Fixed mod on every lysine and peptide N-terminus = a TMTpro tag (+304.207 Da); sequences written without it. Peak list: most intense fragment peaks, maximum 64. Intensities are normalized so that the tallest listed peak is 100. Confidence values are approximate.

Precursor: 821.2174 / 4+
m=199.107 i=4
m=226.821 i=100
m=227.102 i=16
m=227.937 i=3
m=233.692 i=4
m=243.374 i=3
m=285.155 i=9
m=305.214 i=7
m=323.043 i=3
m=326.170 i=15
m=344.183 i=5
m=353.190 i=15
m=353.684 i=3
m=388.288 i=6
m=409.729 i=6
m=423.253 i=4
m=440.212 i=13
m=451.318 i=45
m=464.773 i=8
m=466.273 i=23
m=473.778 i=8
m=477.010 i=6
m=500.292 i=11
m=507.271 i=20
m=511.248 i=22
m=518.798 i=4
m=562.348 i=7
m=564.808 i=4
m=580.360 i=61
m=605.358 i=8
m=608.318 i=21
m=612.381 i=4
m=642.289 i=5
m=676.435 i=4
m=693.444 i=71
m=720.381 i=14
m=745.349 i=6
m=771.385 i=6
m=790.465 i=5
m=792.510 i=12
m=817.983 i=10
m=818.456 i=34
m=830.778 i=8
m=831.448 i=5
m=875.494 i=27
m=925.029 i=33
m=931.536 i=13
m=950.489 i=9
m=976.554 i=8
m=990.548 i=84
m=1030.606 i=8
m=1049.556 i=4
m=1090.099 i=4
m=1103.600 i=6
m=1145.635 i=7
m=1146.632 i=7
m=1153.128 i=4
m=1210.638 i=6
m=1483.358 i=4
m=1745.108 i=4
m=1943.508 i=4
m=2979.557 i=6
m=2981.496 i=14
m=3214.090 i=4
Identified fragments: 199.107 internal TP, 227.102 internal PE, 285.155 internal VNA, 305.214 tag ion, 326.170 internal PEV, 440.212 internal PEVN, 451.318 y1, 507.271 b2, 511.248 internal PEVNA, 562.348 y2-H2O, 580.360 y2, 605.358 internal DGK, 608.318 b3, 693.444 y3, 720.381 internal DGKD, 790.465 a5, 792.510 y4, 817.983 b10++, 818.456 b5, 875.494 b11++, 925.029 b12++, 931.536 b6, 990.548 b13++, 1030.606 b7, 1103.600 b15++, 1145.635 b8, 1146.632 b8 isotope, 1153.128 b16++
Proposed sequence: SN(+0.98)TPILVDGKDVMPEVNAVLEK
Confidence in the match: 50%
Other contenders: SN(+0.98)TPIIVDGKDVMPEVNAVLEK (prob. 50%)
Precursor neutral mass: 3280.840 Da

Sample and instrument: Proteins were cut into peptides with trypsin. Spectra from Orbitrap Fusion Lumos.